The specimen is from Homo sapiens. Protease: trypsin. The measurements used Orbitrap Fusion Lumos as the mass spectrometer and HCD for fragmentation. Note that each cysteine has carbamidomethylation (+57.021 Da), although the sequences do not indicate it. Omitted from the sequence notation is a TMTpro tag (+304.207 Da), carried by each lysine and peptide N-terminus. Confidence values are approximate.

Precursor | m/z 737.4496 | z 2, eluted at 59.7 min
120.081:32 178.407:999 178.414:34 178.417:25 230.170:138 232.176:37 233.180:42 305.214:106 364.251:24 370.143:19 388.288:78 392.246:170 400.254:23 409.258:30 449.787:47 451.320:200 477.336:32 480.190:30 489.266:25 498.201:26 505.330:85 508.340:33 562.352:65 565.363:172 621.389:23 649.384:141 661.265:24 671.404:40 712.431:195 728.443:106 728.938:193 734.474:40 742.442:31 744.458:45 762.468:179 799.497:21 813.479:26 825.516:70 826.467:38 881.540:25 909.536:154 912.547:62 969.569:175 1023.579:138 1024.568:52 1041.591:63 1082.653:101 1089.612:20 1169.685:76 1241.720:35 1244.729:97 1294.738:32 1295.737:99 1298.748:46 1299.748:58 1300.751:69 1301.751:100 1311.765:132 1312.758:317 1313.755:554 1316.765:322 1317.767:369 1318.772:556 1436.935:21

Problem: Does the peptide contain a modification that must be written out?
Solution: No reportable modification.

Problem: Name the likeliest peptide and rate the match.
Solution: SLGSLFNK
How sure: 99%

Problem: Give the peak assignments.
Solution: imm. F at 120.08; whole tag at 305.21; a1 at 364.25; b1 at 392.25; y1 at 451.32; a2 at 477.34; b2 at 505.33; b3 at 562.35; y2 at 565.36; a4 at 621.39; b4 at 649.38; y3 at 712.43; parent-H2O++ at 728.44; parent-NH3++ at 728.94; a5 at 734.47; b5-H2O at 744.46; b5 at 762.47; y4 at 825.52; a6 at 881.54; b6 at 909.54; y5 at 912.55; y6 at 969.57; b7 at 1023.58; y7 at 1082.65

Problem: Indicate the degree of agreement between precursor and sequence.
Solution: The theoretical value, m/z 737.4497, yields a relative error of -0.1 ppm.